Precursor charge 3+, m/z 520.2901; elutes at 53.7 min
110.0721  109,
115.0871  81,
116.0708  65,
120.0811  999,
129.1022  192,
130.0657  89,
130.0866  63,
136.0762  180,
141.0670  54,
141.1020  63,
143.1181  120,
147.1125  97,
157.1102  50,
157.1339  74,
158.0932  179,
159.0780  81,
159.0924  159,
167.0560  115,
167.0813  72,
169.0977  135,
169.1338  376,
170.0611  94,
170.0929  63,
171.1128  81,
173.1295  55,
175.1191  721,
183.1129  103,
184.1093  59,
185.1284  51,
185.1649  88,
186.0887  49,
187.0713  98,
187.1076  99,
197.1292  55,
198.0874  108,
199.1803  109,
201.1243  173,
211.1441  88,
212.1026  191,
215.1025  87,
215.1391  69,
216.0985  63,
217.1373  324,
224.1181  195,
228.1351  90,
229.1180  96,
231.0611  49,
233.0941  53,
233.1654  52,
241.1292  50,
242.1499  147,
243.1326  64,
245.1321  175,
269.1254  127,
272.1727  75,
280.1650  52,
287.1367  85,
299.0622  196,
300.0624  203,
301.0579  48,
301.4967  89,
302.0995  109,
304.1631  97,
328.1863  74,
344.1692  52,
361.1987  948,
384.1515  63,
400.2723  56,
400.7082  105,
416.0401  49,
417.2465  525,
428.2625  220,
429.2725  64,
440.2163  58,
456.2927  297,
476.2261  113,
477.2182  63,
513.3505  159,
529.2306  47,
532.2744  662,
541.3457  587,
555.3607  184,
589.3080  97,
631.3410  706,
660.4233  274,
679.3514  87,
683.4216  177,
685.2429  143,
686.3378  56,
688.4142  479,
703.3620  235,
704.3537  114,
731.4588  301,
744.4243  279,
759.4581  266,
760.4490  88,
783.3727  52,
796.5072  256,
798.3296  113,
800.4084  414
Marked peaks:
- 175.1191: y1 +R
- 361.1987: y2 +W
- 476.2261: y3 +D
- 589.3080: y4 +I
- 703.3620: y5 +N
- 800.4084: y6 +P
- 400.7082: y6^2+
- 428.2625: b4
- 541.3457: b5 +L
- 688.4142: b6 +F
- 759.4581: b7 +A
- 157.1102: y1-H2O
- 158.0932: y1-NH3
- 344.1692: y2-NH3
- 783.3727: y6-NH3
- 513.3505: a5
- 660.4233: a6
- 731.4588: a7
- 440.2163: int PNID
- 120.0811: F immonium
- 159.0924: W immonium
Match: RATVLFAPNIDWR (99%)
Theoretical neutral mass: 1557.8416 Da
Precursor error: +4.4 ppm
Cleavages seen: 9 of 12
Neutral mass: 1557.848 Da
Stretches of unproven order: R1-V4

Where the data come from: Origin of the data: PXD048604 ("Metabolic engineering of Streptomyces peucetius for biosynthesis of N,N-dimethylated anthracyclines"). The sample comes from Streptomyces peucetius subsp. caesius. Protease for the digest: trypsin. Peptides were fragmented with HCD and the spectra were recorded on Q Exactive HF.